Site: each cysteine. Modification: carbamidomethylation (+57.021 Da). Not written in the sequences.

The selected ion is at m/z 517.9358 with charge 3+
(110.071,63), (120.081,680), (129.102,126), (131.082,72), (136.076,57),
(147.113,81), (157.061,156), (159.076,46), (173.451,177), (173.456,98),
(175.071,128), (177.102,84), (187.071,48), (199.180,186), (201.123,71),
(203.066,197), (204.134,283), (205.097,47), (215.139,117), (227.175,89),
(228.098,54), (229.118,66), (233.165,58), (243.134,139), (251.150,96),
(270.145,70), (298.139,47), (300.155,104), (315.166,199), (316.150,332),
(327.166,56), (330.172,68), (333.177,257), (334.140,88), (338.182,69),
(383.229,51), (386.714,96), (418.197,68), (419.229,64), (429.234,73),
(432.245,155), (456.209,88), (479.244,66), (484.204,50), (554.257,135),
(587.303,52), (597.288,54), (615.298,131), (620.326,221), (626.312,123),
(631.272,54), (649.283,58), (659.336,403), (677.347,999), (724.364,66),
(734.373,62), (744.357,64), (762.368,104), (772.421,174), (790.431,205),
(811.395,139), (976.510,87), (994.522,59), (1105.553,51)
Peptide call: SDLLEGFLGTSVEGK (confident)
PTMs: none
Mass error: +1.8 ppm
Intensity explained: 79%
Bond coverage: 12 of 14
From protein: Fumarate reductase cytochrome b subunit (frdC, A0AA86AJF0)
Residues the ladder does not order: S1-D2, T10-S11
Matched peaks: 120.081 -> imm(F), 129.102 -> y1-H2O, 131.082 -> internal-GT-CO, 147.113 -> y1, 159.076 -> internal-GT, 175.071 -> a2, 177.102 -> internal-GF-CO, 187.071 -> internal-EG, 199.180 -> internal-LL-CO, 201.123 -> internal-DL-CO, 203.066 -> b2, 204.134 -> y2, 205.097 -> internal-GF, 215.139 -> internal-LE-CO, 227.175 -> internal-LL, 229.118 -> internal-DL, 243.134 -> internal-LE, 298.139 -> b3-H2O, 300.155 -> internal-LEG, 315.166 -> y3-H2O, 316.150 -> b3, 330.172 -> y7-H2O²⁺, 333.177 -> y3, 334.140 -> internal-EGF, 386.714 -> y8-H2O²⁺, 419.229 -> internal-FLGT, 429.234 -> b4, 432.245 -> y4, 587.303 -> a6, 597.288 -> b6-H2O, 615.298 -> b6, 620.326 -> y6, 659.336 -> y7-H2O, 677.347 -> y7, 724.364 -> y14-NH3²⁺, 734.373 -> a7, 744.357 -> b7-H2O, 762.368 -> b7, 772.421 -> y8-H2O, 790.431 -> y8, 976.510 -> y10-H2O, 994.522 -> y10, 1105.553 -> y11-H2O

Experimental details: Species in the dataset: Sulfurospirillum multivorans and Sulfurospirillum cavolei NBRC 109482. Sample conditions: material: cells; extract: crude extract, short SDS gel cleanup. The peptides come from proteins digested with trypsin. Precursors were fragmented using HCD; instrument: Orbitrap Fusion.